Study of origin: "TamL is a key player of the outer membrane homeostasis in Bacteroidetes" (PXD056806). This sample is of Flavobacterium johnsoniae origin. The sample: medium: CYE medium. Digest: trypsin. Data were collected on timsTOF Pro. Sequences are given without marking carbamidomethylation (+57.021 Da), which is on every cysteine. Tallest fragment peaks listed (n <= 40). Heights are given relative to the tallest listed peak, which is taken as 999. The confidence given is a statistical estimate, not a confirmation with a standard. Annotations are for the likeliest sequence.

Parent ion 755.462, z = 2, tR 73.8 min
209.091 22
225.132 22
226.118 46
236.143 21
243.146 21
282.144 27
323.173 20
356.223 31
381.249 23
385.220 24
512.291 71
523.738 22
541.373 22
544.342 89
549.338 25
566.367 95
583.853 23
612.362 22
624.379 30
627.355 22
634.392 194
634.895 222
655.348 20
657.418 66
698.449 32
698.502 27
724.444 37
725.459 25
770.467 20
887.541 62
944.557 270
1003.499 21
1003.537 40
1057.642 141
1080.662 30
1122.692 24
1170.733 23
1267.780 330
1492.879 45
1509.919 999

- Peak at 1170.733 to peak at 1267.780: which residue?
  The gap comes to 97.047. The residue that fits is proline (P), residue mass 97.053.

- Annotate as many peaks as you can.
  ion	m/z
y5	544.34
y6	657.42
y8	887.54
y9	944.56
y10	1057.64
y11	1170.73
y12	1267.78
y12++	634.39
y13++	698.45
b2	243.15
b5	566.37
b2-H2O	225.13
b2-NH3	226.12
b3-NH3	323.17
b5-NH3	549.34
parent	1509.92
internal PILG	381.25
internal PILGM	512.29
y12++ 13C	634.90

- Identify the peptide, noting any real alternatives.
  NKPILGMVIINGLK [near certain]